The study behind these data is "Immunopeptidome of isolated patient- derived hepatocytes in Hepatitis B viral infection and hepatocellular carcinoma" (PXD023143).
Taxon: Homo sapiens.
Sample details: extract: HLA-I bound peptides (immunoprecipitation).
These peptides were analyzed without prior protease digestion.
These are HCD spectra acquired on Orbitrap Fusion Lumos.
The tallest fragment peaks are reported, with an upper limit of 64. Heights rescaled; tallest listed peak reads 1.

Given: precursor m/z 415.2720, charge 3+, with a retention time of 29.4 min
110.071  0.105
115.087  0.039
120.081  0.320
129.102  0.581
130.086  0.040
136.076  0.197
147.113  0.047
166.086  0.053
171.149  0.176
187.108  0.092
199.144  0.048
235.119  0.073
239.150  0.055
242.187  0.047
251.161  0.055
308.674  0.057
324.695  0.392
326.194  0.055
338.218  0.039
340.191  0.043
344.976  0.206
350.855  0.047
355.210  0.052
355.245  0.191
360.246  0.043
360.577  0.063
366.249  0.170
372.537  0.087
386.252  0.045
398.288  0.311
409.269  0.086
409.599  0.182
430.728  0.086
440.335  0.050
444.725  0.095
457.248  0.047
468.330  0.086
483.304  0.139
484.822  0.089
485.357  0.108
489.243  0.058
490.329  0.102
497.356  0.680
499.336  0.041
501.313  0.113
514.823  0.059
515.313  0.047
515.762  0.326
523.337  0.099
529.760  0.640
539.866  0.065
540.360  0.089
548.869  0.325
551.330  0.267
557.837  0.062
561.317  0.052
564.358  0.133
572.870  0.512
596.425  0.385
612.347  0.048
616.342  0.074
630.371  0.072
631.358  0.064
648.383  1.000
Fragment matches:
166.086  y1
551.330  y4
648.383  y5
324.695  y5++
523.337  y8++
572.870  y9++
199.144  b2
355.245  b3
468.330  b4
596.425  b5
539.866  b9++
630.371  y5-H2O
631.358  y5-NH3
514.823  y8-NH3++
564.358  y9-NH3++
338.218  b3-NH3
171.149  a2
440.335  a4
409.269  p-H2O+++
409.599  p-NH3+++
242.187  int LK
355.210  int PTR
386.252  int TRK
398.288  int RLK
483.304  int KPTR
497.356  int VRLK
120.081  Imm-F
Ranked matches:
- VVRLKPTRKF	0.99
Mods: none; Calculated mass: 1242.7925 Da; Share of listed intensity explained: 55%; Bond coverage: 7 of 9; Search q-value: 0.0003